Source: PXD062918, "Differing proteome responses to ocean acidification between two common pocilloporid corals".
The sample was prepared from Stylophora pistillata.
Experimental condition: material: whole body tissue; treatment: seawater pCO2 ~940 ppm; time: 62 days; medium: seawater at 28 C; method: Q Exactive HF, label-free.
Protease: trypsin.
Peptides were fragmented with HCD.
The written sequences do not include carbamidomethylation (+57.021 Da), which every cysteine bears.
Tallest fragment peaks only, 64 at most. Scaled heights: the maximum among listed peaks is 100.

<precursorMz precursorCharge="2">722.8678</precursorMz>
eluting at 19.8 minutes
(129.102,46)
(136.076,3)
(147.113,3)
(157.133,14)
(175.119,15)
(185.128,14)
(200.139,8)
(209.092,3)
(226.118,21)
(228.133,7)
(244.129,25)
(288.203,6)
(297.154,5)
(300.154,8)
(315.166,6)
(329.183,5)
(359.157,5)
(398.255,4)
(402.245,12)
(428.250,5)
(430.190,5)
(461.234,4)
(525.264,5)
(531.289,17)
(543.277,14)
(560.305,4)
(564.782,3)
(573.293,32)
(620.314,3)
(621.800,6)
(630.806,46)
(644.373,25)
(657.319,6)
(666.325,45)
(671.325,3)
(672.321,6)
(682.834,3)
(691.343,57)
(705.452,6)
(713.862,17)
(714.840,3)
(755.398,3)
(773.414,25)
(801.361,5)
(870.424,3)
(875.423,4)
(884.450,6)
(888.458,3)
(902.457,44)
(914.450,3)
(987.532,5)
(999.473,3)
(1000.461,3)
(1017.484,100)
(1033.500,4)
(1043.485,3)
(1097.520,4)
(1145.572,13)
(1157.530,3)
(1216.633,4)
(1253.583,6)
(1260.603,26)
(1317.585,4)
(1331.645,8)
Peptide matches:
#1 IADKDEELENLR, firm, 99%
Calculated mass: 1443.7205 Da
Precursor error: +0.4 ppm
Taxon: Stylophora pistillata
Precursor neutral mass: 1443.721 Da
Order not fixed by the main ion series: none
Fragment ions:
1017.484: y8
630.806: y10++
666.325: y11++
902.457: y7
573.293: y9++
1260.603: y10
773.414: y6
244.129: int(DK)
644.373: y5
531.289: y4
713.862: precursor-H2O++
175.119: y1
185.128: b2
157.133: a2
543.277: b5
1145.572: y9
402.245: y3
200.139: int(NL-CO)
1331.645: y11
300.154: b3
228.133: int(NL)
621.800: y10-H2O++
672.321: b6
1253.583: b11-NH3
884.450: y7-H2O
315.166: int(ADK)
288.203: y2
657.319: y11-H2O++
801.361: b7
430.190: int(ADKD)
359.157: int(DKD)
428.250: b4
525.264: b5-H2O
1000.461: y8-NH3
1043.485: b9
755.398: y6-H2O
564.782: y9-NH3++
914.450: b8
999.473: y8-H2O
1157.530: b10